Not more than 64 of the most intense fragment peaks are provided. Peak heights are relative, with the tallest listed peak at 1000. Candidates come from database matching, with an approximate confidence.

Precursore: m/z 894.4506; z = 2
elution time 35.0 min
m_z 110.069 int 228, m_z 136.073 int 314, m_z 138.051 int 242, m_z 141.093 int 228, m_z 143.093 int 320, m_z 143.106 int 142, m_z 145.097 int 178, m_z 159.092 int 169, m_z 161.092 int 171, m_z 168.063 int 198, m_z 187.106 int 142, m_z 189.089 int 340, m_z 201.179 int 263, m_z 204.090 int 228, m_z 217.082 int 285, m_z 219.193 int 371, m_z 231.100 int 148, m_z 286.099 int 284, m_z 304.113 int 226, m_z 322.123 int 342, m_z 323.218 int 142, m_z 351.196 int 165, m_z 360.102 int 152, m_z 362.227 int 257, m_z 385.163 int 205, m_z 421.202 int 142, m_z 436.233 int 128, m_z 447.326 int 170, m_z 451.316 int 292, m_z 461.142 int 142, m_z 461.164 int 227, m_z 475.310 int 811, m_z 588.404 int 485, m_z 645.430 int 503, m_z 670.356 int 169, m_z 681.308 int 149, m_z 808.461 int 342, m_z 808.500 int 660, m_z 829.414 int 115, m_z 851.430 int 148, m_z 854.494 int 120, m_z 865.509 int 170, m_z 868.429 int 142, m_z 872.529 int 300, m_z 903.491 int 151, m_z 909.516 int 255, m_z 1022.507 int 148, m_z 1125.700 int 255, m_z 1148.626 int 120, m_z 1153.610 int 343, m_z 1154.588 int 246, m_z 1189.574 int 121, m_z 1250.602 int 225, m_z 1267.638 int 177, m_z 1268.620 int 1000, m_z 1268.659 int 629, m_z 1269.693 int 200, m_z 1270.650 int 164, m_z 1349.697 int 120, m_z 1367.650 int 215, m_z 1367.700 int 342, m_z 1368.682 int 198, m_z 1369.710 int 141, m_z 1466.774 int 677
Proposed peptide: [iTRAQ8plex]-GILGYTEDDVVSTD
Posterior probability: 0.99
Modifications: an iTRAQ 8-plex tag on the N-terminus
Formula: C70[13C]7H122N17[15N]O30
Monoisotopic mass: 1786.8779 Da
Termini: one end was not made by the enzyme
Residues whose order the peaks leave open: G1-I2, T6-D8, S12-D14
Labelled peaks: y3 322.123 | b2 475.310 | b3 588.404 | b4 645.430 | b5 808.500 | b8 1153.610 | b9 1268.620 | b10 1367.700 | b11 1466.774 | y2-H2O 217.082 | y3-H2O 304.113 | b9-H2O 1250.602 | b10-H2O 1349.697 | a2 447.326 | internal EDD 360.102 | immonium Y 136.073

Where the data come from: Species of origin: Arachis hypogaea. Conditions of this sample: run type: fraction series; material: shell; extract: high-pH reversed-phase peptide fraction; itraq channels: mixed treatment conditions. The peptides result from digestion with trypsin. The data come from TripleTOF 5600.